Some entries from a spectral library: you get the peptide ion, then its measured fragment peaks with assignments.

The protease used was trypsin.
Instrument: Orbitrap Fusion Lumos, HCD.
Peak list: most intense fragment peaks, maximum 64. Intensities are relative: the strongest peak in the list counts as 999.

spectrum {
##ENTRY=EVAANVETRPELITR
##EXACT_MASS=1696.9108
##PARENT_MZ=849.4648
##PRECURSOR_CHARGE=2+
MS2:
m/z 158.0928 intensiteit 77 [y_1-NH3]
m/z 175.1194 intensiteit 831 [y_1]
m/z 178.1781 intensiteit 67
m/z 183.1133 intensiteit 106
m/z 186.0876 intensiteit 69 [int AN]
m/z 201.1238 intensiteit 598 [a_2]
m/z 211.1082 intensiteit 102 [b_2-H2O]
m/z 229.1188 intensiteit 375 [b_2]
m/z 246.1568 intensiteit 106
m/z 254.1504 intensiteit 64
m/z 257.1251 intensiteit 174 [int AAN]
m/z 259.1408 intensiteit 189 [y_2-NH3]
m/z 276.1673 intensiteit 135 [y_2]
m/z 282.1455 intensiteit 280 [b_3-H2O]
m/z 300.1562 intensiteit 319 [b_3]
m/z 353.1828 intensiteit 99 [b_4-H2O]
m/z 356.1939 intensiteit 81 [int VAAN]
m/z 371.1937 intensiteit 108 [b_4]
m/z 389.2512 intensiteit 72 [y_3]
m/z 440.2148 intensiteit 70
m/z 467.2261 intensiteit 81 [b_5-H2O]
m/z 468.2083 intensiteit 113 [b_5-NH3]
m/z 485.2365 intensiteit 141 [b_5]
m/z 493.2942 intensiteit 599 [y_8 2+]
m/z 502.3358 intensiteit 406 [y_4]
m/z 566.2960 intensiteit 90 [b_6-H2O]
m/z 584.3055 intensiteit 87 [b_6]
m/z 607.3506 intensiteit 69 [y_10 2+]
m/z 655.8578 intensiteit 76 [y_11-NH3 2+]
m/z 699.8906 intensiteit 91 [y_12 2+]
m/z 711.4070 intensiteit 61 [y_6-NH3]
m/z 728.4319 intensiteit 735 [y_6]
m/z 735.4089 intensiteit 130 [y_13 2+]
m/z 784.9435 intensiteit 348 [y_14 2+]
m/z 818.9476 intensiteit 65
m/z 827.4534 intensiteit 283
m/z 831.9496 intensiteit 100
m/z 840.4593 intensiteit 999 [prec-H2O 2+]
m/z 867.5077 intensiteit 126 [y_7-NH3]
m/z 925.5508 intensiteit 61
m/z 968.5571 intensiteit 328 [y_8-NH3]
m/z 970.4924 intensiteit 221 [b_9]
m/z 985.5803 intensiteit 100 [y_8]
m/z 1054.5898 intensiteit 141
m/z 1079.5897 intensiteit 70
m/z 1097.5977 intensiteit 588 [y_9-NH3]
m/z 1153.6578 intensiteit 65
m/z 1168.5963 intensiteit 69 [a_11]
m/z 1196.6035 intensiteit 184 [b_11]
m/z 1196.6615 intensiteit 179 [y_10-NH3]
m/z 1267.7051 intensiteit 85
m/z 1293.6771 intensiteit 70
m/z 1309.6803 intensiteit 94 [b_12]
m/z 1310.7061 intensiteit 360 [y_11-NH3]
m/z 1381.7469 intensiteit 197 [y_12-NH3]
m/z 1394.7664 intensiteit 99 [a_13]
m/z 1409.7780 intensiteit 70
m/z 1422.7640 intensiteit 111 [b_13]
m/z 1452.7831 intensiteit 205 [y_13-NH3]
m/z 1479.7954 intensiteit 113
m/z 1495.8167 intensiteit 154 [a_14]
m/z 1505.8008 intensiteit 66 [b_14-H2O]
m/z 1523.8094 intensiteit 181 [b_14]
m/z 1541.8226 intensiteit 118
}
How sure: 99%